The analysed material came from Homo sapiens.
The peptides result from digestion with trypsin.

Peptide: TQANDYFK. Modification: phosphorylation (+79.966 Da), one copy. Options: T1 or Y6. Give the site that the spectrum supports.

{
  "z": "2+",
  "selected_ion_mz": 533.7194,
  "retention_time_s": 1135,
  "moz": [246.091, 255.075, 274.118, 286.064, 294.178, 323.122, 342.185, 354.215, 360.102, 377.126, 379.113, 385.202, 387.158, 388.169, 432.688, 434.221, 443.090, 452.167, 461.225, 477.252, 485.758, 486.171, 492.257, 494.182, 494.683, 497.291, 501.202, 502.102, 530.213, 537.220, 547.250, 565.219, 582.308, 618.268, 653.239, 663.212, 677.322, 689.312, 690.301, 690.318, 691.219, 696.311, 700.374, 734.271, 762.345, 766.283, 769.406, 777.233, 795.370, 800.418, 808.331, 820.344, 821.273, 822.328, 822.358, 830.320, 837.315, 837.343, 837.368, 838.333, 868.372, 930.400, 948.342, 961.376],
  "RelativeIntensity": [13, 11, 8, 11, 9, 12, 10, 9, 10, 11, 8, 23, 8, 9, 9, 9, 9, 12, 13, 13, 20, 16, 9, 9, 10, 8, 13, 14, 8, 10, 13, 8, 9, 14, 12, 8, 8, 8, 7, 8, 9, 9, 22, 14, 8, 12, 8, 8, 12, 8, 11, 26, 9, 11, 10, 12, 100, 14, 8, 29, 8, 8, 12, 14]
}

The assignment to Y6 agrees with y3+ at 537.220, y5+ at 766.283 and y6+ at 837.315, while the assignment to T1 does not. The modification is located at Y6, i.e. TQANDY[Phospho]FK.

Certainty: 98%
Marked peaks:
  294.178 y2+
  530.213 b5+
  537.220 y3+
  766.283 y5+
  837.315 y6+
  948.342 y7-NH3+